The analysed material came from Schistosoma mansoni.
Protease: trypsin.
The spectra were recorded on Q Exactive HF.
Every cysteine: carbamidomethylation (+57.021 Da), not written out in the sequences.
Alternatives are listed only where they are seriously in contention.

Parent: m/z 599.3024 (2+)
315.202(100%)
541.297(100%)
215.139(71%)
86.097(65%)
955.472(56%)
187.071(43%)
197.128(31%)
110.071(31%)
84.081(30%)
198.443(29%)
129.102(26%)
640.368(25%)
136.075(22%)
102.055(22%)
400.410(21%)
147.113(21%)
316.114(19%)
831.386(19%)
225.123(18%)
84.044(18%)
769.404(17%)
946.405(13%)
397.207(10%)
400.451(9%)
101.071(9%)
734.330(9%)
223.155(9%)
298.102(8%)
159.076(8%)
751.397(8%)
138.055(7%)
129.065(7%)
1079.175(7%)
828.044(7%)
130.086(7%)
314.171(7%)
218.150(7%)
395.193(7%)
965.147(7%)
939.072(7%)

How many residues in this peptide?
Number of residues: 11.

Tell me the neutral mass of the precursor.
1196.590 Da, obtained as 2 × (m/z − 1.00728).

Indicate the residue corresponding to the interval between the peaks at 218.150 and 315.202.
The spacing of 97.052 matches proline (P), whose residue mass is 97.053.

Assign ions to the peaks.
immonium E-H2O	84.044
immonium K-NH3	84.081
immonium L/I	86.097
a1	102.055
y1-H2O	129.102
y1-NH3	130.086
y1	147.113
GE-CO internal	159.076
GE internal	187.071
VP internal	197.128
a2	215.139
y2	218.150
b2-H2O	225.123
GEE-H2O internal	298.102
y3	315.202
GEE internal	316.114
PEPA internal	395.193
y5	541.297
y6	640.368
y7-H2O	751.397
y7	769.404
y9	955.472

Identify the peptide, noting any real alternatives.
EIGEEVPEPAK
Probability correct: 0.99

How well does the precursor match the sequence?
The theoretical m/z is 599.3035, which gives an error of -1.9 ppm.

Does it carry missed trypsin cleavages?
Missed sites: 0.

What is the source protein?
Putative chromobox protein (G4VDS7), residues 104 to 114 (other genes whose proteins hold it: 1).

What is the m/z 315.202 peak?
m/z 315.202 corresponds to y3, i.e. the last 3 residues (PAK), charge 1+.